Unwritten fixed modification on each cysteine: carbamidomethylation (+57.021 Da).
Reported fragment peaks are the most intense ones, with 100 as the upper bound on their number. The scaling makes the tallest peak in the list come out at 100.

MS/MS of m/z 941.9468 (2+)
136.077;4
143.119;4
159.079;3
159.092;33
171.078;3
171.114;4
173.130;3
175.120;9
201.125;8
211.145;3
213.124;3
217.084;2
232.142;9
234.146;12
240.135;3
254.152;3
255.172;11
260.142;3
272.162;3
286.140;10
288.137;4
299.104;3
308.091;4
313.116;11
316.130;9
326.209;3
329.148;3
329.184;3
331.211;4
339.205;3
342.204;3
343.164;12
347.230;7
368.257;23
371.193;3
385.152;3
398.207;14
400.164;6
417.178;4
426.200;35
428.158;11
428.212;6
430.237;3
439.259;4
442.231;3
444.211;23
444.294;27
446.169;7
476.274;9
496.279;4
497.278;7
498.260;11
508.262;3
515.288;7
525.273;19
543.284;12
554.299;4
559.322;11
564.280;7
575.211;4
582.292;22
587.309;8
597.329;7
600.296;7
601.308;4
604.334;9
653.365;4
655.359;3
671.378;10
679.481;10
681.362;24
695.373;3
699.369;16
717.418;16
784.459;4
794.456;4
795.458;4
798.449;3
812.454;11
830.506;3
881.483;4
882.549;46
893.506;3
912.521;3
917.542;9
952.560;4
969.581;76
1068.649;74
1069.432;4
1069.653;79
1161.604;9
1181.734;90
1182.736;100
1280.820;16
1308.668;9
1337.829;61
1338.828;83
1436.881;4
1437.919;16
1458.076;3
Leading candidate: unknown

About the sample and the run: Organisms in this study: Ixodes scapularis and Oryctolagus cuniculus. Sample details: extract: urea protein extract, trypsin digest. Digestion enzyme: trypsin. The instrument used was Q Exactive HF.